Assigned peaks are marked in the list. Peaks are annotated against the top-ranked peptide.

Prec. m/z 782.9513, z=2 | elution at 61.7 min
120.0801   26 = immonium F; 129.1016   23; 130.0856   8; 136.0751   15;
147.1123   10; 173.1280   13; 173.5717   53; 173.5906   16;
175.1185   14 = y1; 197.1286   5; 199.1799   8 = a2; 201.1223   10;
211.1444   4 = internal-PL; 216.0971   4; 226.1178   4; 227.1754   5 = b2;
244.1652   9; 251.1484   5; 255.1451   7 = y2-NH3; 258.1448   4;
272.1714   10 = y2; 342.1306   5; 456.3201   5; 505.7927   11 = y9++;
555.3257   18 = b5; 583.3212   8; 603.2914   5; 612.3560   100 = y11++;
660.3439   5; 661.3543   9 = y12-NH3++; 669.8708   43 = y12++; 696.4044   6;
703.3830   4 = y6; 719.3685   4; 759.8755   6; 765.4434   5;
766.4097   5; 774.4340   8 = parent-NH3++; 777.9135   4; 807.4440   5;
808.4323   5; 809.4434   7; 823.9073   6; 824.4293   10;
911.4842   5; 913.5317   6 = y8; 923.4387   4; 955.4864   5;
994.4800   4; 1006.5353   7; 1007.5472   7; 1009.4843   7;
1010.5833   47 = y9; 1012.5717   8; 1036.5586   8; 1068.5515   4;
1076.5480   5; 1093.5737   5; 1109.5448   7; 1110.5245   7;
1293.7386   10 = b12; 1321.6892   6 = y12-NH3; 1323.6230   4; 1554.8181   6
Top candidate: ILN[Deamidated]GRPPLGFLNPR
Assignment confidence: 99%
Other contenders: none
Monoisotopic mass: 1563.8885 Da | Precursor error: -0.3 ppm | Cleavages seen: 7 of 13 | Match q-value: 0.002 | Observed mass: 1563.888 Da | Order not fixed by the main ion series: G4-R5, P7-L8, G9-N12

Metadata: This sample is of Mus musculus origin. Sample conditions: material: lacrimal gland; strain: BALB/c; health: healthy control; time: 38 weeks of age; extract: urea lysate, S-Trap tryptic digest. Digestion of the proteins employed trypsin. Spectra were recorded on Orbitrap Fusion ETD using HCD fragmentation.